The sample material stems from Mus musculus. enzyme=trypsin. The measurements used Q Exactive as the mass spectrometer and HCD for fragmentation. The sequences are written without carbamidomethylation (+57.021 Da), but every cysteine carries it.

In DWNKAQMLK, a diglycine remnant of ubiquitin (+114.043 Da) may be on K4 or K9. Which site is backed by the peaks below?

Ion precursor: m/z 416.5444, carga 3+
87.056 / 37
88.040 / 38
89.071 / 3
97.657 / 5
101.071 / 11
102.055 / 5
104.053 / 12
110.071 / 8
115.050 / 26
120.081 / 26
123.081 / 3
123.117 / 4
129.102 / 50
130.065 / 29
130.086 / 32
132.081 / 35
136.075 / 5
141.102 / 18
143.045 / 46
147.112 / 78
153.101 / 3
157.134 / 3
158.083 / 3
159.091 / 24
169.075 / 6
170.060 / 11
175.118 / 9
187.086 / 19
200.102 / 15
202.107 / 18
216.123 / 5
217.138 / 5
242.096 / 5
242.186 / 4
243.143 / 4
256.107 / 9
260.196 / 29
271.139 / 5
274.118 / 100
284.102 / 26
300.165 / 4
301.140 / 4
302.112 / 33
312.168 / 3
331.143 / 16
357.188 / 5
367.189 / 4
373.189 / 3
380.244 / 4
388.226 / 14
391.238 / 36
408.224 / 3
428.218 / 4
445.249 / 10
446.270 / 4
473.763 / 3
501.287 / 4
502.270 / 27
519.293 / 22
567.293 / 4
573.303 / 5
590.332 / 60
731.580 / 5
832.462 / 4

The signal assigned to y1 at 147.112, y3 at 391.238 and y5 at 590.332 is compatible with K4 and not with K9. The site of modification is K4; the peptide is DWNK[GG]AQMLK.

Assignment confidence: 99%
Matched peaks: Imm-N (87.06), a1 (88.04), Imm-Q (101.07), Imm-M (104.05), y1-H2O (129.10), y1-NH3 (130.09), y1 (147.11), Imm-W (159.09), int. AQ (200.10), y2-H2O (242.19), y2 (260.20), a2 (274.12), b2-H2O (284.10), b2 (302.11), int. AQM (331.14), int. NK[GG] (357.19), int. QML (373.19), y3 (391.24), y6-NH3^2 (408.22), y7^2 (473.76), y4-H2O (501.29), y4-NH3 (502.27), y4 (519.29), y5-NH3 (573.30), y5 (590.33), y6 (832.46)